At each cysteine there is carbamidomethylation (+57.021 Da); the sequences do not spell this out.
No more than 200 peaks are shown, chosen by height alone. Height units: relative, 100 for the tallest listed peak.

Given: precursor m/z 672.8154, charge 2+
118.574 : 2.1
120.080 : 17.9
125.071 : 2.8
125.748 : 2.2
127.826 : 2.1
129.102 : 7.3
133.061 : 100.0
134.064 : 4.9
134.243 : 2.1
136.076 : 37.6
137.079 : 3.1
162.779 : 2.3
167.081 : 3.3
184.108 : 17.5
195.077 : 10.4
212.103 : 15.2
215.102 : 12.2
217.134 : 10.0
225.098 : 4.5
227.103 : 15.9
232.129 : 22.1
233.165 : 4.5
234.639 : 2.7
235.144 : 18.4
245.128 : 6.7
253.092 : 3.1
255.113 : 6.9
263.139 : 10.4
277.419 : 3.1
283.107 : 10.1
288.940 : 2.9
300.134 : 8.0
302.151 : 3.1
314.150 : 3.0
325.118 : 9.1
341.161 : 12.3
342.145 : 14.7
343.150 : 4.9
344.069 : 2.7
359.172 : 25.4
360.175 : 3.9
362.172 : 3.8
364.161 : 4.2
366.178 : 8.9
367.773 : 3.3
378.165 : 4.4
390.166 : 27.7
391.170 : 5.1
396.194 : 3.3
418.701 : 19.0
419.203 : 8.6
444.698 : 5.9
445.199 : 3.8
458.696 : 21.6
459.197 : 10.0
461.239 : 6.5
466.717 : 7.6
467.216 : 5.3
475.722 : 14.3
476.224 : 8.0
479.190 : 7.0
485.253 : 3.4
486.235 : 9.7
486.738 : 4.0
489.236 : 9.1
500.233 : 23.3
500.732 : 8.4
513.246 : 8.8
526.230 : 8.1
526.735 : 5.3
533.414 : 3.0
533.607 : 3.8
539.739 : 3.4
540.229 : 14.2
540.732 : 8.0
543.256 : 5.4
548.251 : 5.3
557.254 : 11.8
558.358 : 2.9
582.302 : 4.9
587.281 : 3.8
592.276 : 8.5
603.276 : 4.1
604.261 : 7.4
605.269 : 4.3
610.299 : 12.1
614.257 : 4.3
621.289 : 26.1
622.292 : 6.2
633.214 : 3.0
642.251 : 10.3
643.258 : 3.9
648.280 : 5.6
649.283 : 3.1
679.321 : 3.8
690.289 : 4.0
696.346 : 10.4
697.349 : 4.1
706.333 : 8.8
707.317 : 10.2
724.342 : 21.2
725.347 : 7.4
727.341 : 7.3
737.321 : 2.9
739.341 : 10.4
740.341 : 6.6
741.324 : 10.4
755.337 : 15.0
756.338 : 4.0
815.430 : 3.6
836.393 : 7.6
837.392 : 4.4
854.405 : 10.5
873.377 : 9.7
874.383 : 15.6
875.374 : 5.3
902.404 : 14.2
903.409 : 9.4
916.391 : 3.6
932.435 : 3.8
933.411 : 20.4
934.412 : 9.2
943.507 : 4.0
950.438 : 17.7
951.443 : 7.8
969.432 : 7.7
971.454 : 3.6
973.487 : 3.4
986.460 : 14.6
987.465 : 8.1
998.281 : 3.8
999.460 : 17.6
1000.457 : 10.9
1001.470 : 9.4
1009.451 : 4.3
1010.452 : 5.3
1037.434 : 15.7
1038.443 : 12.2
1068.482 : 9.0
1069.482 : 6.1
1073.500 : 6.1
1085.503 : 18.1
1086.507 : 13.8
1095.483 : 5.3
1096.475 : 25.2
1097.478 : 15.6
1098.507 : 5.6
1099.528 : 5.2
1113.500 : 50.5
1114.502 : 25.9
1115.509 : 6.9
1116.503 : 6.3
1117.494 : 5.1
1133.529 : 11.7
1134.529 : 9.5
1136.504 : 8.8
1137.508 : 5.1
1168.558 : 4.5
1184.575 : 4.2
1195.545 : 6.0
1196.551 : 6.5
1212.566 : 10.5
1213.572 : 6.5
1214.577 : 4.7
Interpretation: NPFIDHPEYVN, confident
Elemental formula: C62H85N15O19
Theoretical neutral mass: 1343.6146 Da
Bonds covered: 8 of 10
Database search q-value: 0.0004
Precursor neutral mass: 1343.616 Da
Ions assigned:
* 133.061 = y1 +N
* 232.129 = y2 +V
* 621.289 = y5 +PEY
* 873.377 = y7 +DH
* 986.460 = y8 +I
* 1133.529 = y9 +F
* 212.103 = b2 +NP
* 359.172 = b3 +F
* 587.281 = b5 +ID
* 724.342 = b6 +H
* 950.438 = b8 +PE
* 475.722 = b8²⁺
* 1113.500 = b9 +Y
* 557.254 = b9²⁺
* 1212.566 = b10 +V
* 215.102 = y2-NH3
* 378.165 = y3-NH3
* 603.276 = y5-H2O
* 604.261 = y5-NH3
* 741.324 = y6-NH3
* 969.432 = y8-NH3
* 195.077 = b2-NH3
* 341.161 = b3-H2O
* 342.145 = b3-NH3
* 706.333 = b6-H2O
* 707.317 = b6-NH3
* 932.435 = b8-H2O
* 933.411 = b8-NH3
* 466.717 = b8-H2O²⁺
* 1095.483 = b9-H2O
* 1096.475 = b9-NH3
* 548.251 = b9-H2O²⁺
* 1195.545 = b10-NH3
* 184.108 = a2
* 696.346 = a6
* 1085.503 = a9
* 1184.575 = a10
* 217.134 = internal-PF-CO
* 225.098 = internal-DH-CO
* 227.103 = internal-PE
* 235.144 = internal-YV-CO
* 245.128 = internal-PF
* 253.092 = internal-DH
* 263.139 = internal-YV
* 364.161 = internal-HPE
* 366.178 = internal-IDH
* 390.166 = internal-PEY
* 479.190 = internal-DHPE
* 489.236 = internal-PEYV
* 513.246 = internal-FIDH
* 610.299 = internal-PFIDH
* 120.080 = Imm-F
* 136.076 = Imm-Y
* 134.064 = y1+i
* 137.079 = Imm-Y+i
* 343.150 = b3-NH3+i
* 360.175 = b3+i
* 391.170 = internal-PEY+i
* 467.216 = b8-H2O²⁺+i
* 476.224 = b8²⁺+i
* 605.269 = y5-NH3+i
* 622.292 = y5+i
* 697.349 = a6+i
* 725.347 = b6+i
* 934.412 = b8-NH3+i
* 951.443 = b8+i
* 987.465 = y8+i
* 1086.507 = a9+i
* 1097.478 = b9-NH3+i
* 1114.502 = b9+i
* 1115.509 = b9+2i
* 1116.503 = b9+3i
* 1134.529 = y9+i
* 1196.551 = b10-NH3+i
* 1213.572 = b10+i
* 1214.577 = b10+2i

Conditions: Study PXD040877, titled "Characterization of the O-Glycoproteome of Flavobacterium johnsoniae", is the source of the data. Organism of origin: Flavobacterium johnsoniae UW101. Experimental condition: strain: UW101; extract: SDS-PAGE gel bands, trypsin digest. Digestion enzyme: trypsin. The instrument was Orbitrap Fusion Lumos.